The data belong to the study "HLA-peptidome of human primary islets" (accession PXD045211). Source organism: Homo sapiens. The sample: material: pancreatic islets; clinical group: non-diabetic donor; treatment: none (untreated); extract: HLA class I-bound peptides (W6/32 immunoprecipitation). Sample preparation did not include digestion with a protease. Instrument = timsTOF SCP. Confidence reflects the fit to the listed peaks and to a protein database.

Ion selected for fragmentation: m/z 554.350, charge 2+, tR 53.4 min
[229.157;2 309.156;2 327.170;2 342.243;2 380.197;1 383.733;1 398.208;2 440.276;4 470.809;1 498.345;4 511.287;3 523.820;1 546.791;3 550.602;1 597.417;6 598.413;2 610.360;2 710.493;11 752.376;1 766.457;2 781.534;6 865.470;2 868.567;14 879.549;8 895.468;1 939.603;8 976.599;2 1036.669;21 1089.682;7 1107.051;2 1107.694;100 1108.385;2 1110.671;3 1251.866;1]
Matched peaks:
  1107.694 precursor
  1036.669 y10
  868.567 y8
  710.493 y6
  879.549 b9
  939.603 y9
  597.417 y5
  781.534 y7
  498.345 y4
  440.276 b9++
  511.287 b6
  598.413 y5 iso1
  398.208 b5
  766.457 b8
  342.243 y3
  610.360 b7
  229.157 y2
  327.170 b4
  976.599 b10
  309.156 b4-H2O
  383.733 b8++
  380.197 b5-H2O
Suggested sequence: APASALVRIPL
Match confidence: 0.99
Alternative assignments: none close
Mods: none
Chemical formula: C51H90N14O13
Taxon: Homo sapiens